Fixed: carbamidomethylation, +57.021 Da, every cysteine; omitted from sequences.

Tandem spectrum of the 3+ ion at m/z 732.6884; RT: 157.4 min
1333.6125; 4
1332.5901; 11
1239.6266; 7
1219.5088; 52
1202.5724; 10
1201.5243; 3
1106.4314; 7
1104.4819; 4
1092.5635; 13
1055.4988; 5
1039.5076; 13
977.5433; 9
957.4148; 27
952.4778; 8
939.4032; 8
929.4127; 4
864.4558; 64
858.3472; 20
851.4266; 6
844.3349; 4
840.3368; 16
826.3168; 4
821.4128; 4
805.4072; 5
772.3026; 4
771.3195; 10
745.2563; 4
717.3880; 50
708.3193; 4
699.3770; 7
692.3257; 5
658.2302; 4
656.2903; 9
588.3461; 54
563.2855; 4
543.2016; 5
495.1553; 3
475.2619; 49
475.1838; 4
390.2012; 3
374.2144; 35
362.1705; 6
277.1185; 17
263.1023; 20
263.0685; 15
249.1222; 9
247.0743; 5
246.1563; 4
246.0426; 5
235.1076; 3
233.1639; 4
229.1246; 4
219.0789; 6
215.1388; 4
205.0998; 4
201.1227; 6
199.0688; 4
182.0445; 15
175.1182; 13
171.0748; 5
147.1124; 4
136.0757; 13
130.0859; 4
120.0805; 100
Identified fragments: 175.1182 -> y1, 246.1563 -> y2, 374.2144 -> y4, 475.2619 -> y5, 588.3461 -> y6, 717.3880 -> y7, 864.4558 -> y8, 977.5433 -> y9, 1092.5635 -> y10, 1239.6266 -> y11, 656.2903 -> b7, 771.3195 -> b8, 858.3472 -> b9, 957.4148 -> b10, 1104.4819 -> b11, 1219.5088 -> b12, 1332.5901 -> b13, 699.3770 -> y7-H2O, 840.3368 -> b9-H2O, 939.4032 -> b10-H2O, 215.1388 -> internal-LT, 235.1076 -> internal-FD-CO, 249.1222 -> internal-FE-CO, 263.1023 -> internal-FD, 277.1185 -> internal-FE, 362.1705 -> internal-VFD, 390.2012 -> internal-IFE, 543.2016 -> internal-PESGGD, 120.0805 -> immonium F
Ranking:
  IPESGGDN(deam)SVFDIFELTGAAR, good, 95%
Modified residues: deamidation on N8 | Molecular formula: C96H146N24O35 | Precursor error: +2.3 ppm | Bond coverage: 13 of 20 | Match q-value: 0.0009 | Neutral mass: 2195.043 Da

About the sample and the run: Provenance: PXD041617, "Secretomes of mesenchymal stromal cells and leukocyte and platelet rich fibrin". Organism: Homo sapiens. The sample: material: L-PRF conditioned medium; extract: conditioned medium, 3 kDa ultrafiltration. Proteolysis was carried out with trypsin. These are HCD spectra acquired on LTQ Orbitrap Elite.